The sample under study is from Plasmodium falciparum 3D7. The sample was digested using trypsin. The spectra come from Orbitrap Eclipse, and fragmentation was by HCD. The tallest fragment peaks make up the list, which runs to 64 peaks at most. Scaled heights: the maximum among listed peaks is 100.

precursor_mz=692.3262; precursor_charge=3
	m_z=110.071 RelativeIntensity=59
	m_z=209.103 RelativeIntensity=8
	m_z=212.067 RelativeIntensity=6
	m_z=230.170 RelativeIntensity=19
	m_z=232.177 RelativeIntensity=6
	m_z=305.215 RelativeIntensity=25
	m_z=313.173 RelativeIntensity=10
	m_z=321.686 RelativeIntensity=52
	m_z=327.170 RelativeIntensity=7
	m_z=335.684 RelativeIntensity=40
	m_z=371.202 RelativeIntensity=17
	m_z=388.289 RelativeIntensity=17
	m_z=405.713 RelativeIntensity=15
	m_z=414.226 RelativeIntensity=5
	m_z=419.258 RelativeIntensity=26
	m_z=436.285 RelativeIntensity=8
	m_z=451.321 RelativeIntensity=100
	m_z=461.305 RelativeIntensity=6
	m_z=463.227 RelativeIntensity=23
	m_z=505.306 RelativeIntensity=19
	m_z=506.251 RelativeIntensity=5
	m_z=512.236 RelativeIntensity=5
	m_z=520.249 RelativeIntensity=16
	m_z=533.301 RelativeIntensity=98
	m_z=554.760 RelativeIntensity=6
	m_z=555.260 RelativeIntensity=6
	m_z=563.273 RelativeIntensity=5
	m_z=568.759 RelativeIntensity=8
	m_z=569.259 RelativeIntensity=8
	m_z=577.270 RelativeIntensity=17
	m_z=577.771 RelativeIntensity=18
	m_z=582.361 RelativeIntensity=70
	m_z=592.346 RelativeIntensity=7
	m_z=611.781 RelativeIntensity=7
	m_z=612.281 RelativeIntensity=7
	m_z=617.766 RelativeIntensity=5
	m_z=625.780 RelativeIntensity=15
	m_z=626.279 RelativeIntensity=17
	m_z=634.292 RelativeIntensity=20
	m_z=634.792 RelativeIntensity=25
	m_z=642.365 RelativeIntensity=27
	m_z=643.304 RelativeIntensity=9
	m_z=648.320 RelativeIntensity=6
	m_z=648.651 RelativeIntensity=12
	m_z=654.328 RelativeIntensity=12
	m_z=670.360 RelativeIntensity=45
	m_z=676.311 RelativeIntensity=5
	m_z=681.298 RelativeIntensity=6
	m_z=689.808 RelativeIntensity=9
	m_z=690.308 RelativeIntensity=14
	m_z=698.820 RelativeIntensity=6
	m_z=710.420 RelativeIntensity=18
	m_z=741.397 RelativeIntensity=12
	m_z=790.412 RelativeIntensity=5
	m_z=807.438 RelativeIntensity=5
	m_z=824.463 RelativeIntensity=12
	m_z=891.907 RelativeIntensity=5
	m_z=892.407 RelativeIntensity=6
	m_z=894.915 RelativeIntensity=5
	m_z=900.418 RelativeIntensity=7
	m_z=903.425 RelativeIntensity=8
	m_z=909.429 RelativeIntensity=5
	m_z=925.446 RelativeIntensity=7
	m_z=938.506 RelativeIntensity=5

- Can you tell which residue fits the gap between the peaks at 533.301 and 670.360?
  It works out to 137.059, which fits histidine (H) (residue mass 137.059).

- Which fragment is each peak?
  * 451.321 = y(1) +K(+304.21)
* 582.361 = y(2) +M
* 710.420 = y(3) +Q
* 824.463 = y(4) +N
* 938.506 = y(5) +N
* 419.258 = b(1) +(+304.21)-N
* 533.301 = b(2) +N
* 670.360 = b(3) +H
* 335.684 = b(3)++
* 741.397 = b(4) +A
* 371.202 = b(4)++
* 807.438 = y(4)-NH3
* 654.328 = y(9)-H3PO4++
* 327.170 = b(3)-NH3++
* 405.713 = b(5)-H3PO4++
* 925.446 = b(6)-H3PO4
* 463.227 = b(6)-H3PO4++
* 520.249 = b(7)-H3PO4++
* 577.270 = b(8)-H3PO4++
* 634.292 = b(9)-H3PO4++
* 505.306 = a(2)
* 642.365 = a(3)
* 209.103 = internal HA
* 110.071 = H immonium
* 305.215 = whole tag
* 577.771 = b(8)-H3PO4++ 13C
* 634.792 = b(9)-H3PO4++ 13C

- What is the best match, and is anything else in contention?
  (+304.21)-NNHAS(+79.97)DNNNQMK(+304.21) (prob. 0.99)

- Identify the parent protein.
  Uncharacterized protein (PF3D7_1451000, Q8IKW6), residues 699 to 710.